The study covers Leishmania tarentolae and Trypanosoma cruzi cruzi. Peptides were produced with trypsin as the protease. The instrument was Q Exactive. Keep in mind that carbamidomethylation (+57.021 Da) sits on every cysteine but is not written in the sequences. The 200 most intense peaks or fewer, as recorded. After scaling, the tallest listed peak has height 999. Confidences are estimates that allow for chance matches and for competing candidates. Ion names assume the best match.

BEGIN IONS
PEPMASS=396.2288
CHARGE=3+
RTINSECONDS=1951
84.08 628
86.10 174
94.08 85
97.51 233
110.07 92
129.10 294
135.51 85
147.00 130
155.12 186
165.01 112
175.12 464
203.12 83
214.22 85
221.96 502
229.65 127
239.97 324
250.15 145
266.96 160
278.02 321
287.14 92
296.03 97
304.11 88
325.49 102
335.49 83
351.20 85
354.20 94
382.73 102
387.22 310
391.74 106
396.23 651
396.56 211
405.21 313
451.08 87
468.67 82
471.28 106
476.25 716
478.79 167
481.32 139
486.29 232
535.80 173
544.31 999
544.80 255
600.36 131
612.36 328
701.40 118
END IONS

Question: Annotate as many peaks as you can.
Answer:
| m/z | ion |
|---|---|
| 544.31 | y9 2+ |
| 476.25 | y4 |
| 396.23 | precursor 3+ |
| 84.08 | K-NH3 immonium |
| 175.12 | y1 |
| 405.21 | y3 |
| 387.22 | b3 |
| 544.80 | y9 2+ isotope |
| 486.29 | b4 |
| 396.56 | precursor 3+ isotope |
| 535.80 | y9-NH3 2+ |
| 478.79 | y8 2+ |
| 481.32 | internal-RVPK |
| 701.40 | y6 |
| 391.74 | b7 2+ |
| 382.73 | b7-H2O 2+ |
| 287.14 | y2-NH3 |
| 351.20 | y6 2+ |
| 203.12 | a2 |

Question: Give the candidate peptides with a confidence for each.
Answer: VMRVPKATER
P(correct): 0.99
Close rivals: n/a

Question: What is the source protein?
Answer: Uncharacterized protein (LtaPh_1311000, A0A640KBD2, Leishmania tarentolae), residues 351 to 360 (shared; other genes: 1).

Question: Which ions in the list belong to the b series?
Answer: b3, b4 and b7.

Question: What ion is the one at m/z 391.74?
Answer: mz=391.74; ion=b7 2+; description=the first 7 residues (VMRVPKA), charge 2+